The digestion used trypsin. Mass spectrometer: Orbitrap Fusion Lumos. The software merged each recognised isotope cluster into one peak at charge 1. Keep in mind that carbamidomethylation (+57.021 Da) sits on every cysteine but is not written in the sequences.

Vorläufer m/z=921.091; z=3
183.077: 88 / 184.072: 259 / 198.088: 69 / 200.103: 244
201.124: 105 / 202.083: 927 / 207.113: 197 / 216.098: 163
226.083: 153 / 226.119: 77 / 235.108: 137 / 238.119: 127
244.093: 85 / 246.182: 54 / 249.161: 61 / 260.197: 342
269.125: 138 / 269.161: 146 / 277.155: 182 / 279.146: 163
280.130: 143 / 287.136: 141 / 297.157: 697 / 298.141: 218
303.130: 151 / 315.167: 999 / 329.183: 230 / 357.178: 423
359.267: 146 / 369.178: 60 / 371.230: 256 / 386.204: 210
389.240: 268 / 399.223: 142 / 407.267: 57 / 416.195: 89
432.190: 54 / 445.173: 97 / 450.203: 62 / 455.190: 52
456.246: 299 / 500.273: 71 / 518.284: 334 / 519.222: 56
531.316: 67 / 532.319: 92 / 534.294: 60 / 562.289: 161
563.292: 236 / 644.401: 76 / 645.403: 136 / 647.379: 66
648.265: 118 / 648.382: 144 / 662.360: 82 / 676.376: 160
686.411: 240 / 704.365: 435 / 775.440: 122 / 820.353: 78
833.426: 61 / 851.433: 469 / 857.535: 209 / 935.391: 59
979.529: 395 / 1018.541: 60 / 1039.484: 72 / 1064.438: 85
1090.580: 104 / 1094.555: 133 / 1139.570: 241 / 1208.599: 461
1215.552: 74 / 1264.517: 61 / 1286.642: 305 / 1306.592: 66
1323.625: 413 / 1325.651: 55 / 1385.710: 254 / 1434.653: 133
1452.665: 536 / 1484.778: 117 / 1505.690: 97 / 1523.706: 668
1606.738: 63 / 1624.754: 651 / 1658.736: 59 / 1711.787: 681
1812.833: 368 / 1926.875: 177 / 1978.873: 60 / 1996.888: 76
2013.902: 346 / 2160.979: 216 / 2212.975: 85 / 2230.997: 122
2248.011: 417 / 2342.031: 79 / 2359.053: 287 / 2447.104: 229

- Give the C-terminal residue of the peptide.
  Lysine (K)

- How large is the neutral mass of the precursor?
  2760.251 Da; that is (m/z − 1.00728) times 3.

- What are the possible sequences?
  NSIAQSFSNTSTAEDNDKFWEELK (firm)

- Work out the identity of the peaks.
  m/z 260.197: y(2)
m/z 389.240: y(3)
m/z 518.284: y(4)
m/z 704.365: y(5)
m/z 851.433: y(6)
m/z 979.529: y(7)
m/z 1094.555: y(8)
m/z 1208.599: y(9)
m/z 1323.625: y(10)
m/z 1452.665: y(11)
m/z 1523.706: y(12)
m/z 1624.754: y(13)
m/z 1711.787: y(14)
m/z 1812.833: y(15)
m/z 1926.875: y(16)
m/z 2013.902: y(17)
m/z 2160.979: y(18)
m/z 2248.011: y(19)
m/z 2447.104: y(21)
m/z 202.083: b(2)
m/z 315.167: b(3)
m/z 386.204: b(4)
m/z 371.230: y(3)-H2O
m/z 500.273: y(4)-H2O
m/z 833.426: y(6)-H2O
m/z 1306.592: y(10)-NH3
m/z 1434.653: y(11)-H2O
m/z 1505.690: y(12)-H2O
m/z 1606.738: y(13)-H2O
m/z 1996.888: y(17)-NH3
m/z 2230.997: y(19)-NH3
m/z 2359.053: y(20)-NH3
m/z 1215.552: y(21)-NH3++
m/z 184.072: b(2)-H2O
m/z 297.157: b(3)-H2O
m/z 298.141: b(3)-NH3
m/z 369.178: b(4)-NH3
m/z 198.088: internal-QS-H2O
m/z 200.103: internal-AQ
m/z 201.124: internal-SI
m/z 207.113: internal-SF-CO
m/z 216.098: internal-QS
m/z 235.108: internal-SF
m/z 269.125: internal-AQS-H2O
m/z 287.136: internal-AQS
m/z 303.130: internal-SNT
m/z 445.173: internal-WEE

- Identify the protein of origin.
  SRP-independent targeting protein 1 (SND1, Q04007), residues 98 to 121.